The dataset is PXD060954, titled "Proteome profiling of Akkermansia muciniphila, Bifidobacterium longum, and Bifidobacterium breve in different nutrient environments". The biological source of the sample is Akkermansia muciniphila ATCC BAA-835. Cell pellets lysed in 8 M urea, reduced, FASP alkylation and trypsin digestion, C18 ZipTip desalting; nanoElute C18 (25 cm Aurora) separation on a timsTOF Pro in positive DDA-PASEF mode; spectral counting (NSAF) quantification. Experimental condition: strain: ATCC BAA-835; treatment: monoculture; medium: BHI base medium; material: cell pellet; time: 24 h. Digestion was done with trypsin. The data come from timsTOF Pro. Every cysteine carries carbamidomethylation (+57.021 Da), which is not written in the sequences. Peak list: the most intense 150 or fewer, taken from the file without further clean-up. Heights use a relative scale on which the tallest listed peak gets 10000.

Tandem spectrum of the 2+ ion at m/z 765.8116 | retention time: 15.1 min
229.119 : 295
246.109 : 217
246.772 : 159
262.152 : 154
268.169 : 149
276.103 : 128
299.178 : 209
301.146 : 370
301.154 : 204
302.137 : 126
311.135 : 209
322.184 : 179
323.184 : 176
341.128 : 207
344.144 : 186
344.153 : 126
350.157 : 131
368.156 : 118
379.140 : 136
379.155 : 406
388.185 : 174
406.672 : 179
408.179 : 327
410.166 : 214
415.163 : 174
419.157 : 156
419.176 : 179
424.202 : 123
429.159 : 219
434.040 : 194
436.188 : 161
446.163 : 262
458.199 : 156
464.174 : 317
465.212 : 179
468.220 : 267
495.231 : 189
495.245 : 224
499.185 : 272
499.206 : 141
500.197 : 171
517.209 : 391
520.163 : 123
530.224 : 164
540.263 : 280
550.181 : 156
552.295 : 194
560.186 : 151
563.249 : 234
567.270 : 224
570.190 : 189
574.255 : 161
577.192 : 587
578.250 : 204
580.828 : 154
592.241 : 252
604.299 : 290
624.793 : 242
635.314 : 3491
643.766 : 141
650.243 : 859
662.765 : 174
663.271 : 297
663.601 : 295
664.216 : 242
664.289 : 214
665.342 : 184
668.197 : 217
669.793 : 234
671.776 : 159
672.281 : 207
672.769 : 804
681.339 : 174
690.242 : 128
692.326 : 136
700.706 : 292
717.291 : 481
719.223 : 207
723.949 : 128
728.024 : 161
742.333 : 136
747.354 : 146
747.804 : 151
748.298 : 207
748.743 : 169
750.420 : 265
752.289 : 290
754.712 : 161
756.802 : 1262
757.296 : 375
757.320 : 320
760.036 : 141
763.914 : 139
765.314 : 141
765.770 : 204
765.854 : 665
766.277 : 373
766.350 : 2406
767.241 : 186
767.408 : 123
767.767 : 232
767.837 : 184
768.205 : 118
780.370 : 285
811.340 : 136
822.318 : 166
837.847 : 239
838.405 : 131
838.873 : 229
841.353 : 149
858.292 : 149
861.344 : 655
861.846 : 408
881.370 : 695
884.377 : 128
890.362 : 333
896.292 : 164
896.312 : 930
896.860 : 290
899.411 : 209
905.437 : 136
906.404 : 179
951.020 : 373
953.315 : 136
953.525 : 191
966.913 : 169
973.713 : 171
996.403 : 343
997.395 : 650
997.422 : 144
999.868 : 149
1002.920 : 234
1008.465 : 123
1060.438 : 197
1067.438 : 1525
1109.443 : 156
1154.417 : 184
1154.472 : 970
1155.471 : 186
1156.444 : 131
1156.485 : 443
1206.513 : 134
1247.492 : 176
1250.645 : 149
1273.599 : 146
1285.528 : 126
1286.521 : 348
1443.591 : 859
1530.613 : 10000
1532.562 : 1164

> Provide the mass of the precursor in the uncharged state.
The expression (m/z − 1.00728) × 2 evaluates to 1529.609 Da.

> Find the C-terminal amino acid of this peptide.
Arginine (R)

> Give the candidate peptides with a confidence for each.
STGMSADDMPSEFR
Certainty: very strong

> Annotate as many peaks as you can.
b3	246.11
internal-GMS	276.10
y2	322.18
b5-H2O	446.16
b5	464.17
b6-H2O	517.21
y5	635.31
b7	650.24
y12-H2O++	662.77
y12-NH3++	663.27
y12++	671.78
y12++ iso1	672.28
p-H2O++	756.80
y7	881.37
b9	896.31
y8	996.40
y9	1067.44
y10	1154.47
y10 iso1	1155.47
y11	1285.53
y13	1443.59
p	1530.61